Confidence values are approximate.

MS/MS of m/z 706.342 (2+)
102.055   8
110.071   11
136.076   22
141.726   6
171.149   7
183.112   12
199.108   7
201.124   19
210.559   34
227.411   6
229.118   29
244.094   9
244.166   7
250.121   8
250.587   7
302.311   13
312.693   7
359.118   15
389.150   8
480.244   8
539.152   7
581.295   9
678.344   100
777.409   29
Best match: LDENYVPTGFEK (probable)
Modified residues: none | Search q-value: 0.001 | Neutral mass: 1410.669 Da | Stretches of unproven order: L1-D2, E3-Y5, G9-K12
Peak annotations: 480.244 y4, 581.295 y5, 678.344 y6, 777.409 y7, 229.118 b2, 201.124 a2, 199.108 int(PT), 244.094 int(EN), 359.118 int(DEN), 102.055 imm(E), 136.076 imm(Y)

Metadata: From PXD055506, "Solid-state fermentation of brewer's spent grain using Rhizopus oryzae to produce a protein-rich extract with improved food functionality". Species listed for the study: Hordeum vulgare and Rhizopus arrhizus. Protein cleavage by trypsin. Mass spectrometer: Q Exactive HF. Fragmentation method: HCD.